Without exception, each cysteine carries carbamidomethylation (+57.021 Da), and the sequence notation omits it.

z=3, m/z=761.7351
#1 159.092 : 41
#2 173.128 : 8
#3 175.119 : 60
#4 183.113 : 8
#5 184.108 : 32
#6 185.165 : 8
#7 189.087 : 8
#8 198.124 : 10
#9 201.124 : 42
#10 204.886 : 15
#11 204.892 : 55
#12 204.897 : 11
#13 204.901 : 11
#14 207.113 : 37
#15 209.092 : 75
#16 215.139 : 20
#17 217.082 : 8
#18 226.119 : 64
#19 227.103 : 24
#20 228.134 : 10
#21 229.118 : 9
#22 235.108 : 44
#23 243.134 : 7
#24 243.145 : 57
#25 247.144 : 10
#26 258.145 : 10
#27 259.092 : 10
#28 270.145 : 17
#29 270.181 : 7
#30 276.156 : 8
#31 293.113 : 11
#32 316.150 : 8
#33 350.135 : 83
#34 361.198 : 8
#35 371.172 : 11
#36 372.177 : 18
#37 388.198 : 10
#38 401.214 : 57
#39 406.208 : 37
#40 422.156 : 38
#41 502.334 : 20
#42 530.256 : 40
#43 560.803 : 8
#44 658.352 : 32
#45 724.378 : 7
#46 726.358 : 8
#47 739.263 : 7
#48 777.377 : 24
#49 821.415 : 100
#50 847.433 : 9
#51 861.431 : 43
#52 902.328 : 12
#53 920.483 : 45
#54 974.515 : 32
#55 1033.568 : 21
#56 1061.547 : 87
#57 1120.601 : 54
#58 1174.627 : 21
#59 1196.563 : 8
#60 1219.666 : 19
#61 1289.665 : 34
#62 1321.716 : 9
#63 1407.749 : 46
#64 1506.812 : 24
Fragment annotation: {"y1 +R": 175.119, "y3 +PE": 401.214, "y4 +E": 530.256, "y5 +K": 658.352, "y6 +Y": 821.415, "y7 +V": 920.483, "y8 +L": 1033.568, "y9 +S": 1120.601, "y9²⁺": 560.803, "y10 +V": 1219.666, "y12 +ST": 1407.749, "y13 +V": 1506.812, "b2 +NK": 243.145, "b3 +Y": 406.208, "b6 +EEI": 777.377, "b2-NH3": 226.119, "b3-H2O": 388.198, "internal-TV-CO": 173.128, "internal-TV-H2O": 183.113, "internal-ST": 189.087, "internal-TV": 201.124, "internal-EP-H2O": 209.092, "internal-EI-CO": 215.139, "internal-EP": 227.103, "internal-EI": 243.134, "internal-KE": 258.145, "internal-EE": 259.092, "internal-YE": 293.113, "internal-EEI": 372.177, "internal-YEE": 422.156}
Plausible peptides:
1. NKYEEIVSTVSLVYKEPER (confident, 99%)
Modified residues: none
Calculated monoisotopic mass: 2282.1794 Da
Bond coverage: 13 of 18
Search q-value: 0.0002
Observed mass: 2282.183 Da

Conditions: Proteins were digested with trypsin. Instrument | Q Exactive.